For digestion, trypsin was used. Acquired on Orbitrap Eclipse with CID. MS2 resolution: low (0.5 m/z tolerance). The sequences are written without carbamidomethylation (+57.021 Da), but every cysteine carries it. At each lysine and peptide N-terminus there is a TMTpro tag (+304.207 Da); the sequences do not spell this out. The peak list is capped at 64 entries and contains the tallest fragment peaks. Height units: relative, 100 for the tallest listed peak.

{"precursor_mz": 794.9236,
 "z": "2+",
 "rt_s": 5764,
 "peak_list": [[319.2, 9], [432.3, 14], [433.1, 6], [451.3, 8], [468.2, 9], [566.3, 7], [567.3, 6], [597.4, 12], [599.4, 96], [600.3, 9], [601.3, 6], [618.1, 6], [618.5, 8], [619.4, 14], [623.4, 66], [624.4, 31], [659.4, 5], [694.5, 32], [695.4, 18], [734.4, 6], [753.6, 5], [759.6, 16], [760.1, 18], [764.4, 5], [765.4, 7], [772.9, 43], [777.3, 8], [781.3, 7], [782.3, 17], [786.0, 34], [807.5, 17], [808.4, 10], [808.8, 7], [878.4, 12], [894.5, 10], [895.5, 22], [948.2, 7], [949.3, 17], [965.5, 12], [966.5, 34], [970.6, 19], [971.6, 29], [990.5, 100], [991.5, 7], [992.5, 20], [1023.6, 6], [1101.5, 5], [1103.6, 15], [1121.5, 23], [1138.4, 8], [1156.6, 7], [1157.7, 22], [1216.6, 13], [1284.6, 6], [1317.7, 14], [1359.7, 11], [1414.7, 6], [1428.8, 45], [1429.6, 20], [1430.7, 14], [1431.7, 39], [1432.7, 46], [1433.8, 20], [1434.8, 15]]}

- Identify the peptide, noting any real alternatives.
  1. YEMFDLLTPR | secure, 99%

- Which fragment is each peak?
    599.4 y5
  992.5 y8
  1121.5 y9
  468.2 b1
  597.4 b2
  990.5 b5
  1103.6 b6
  1216.6 b7
  1317.7 b8
  1414.7 b9
  786.0 precursor-H2O 2+
  600.3 y5 iso1
  991.5 b5 iso1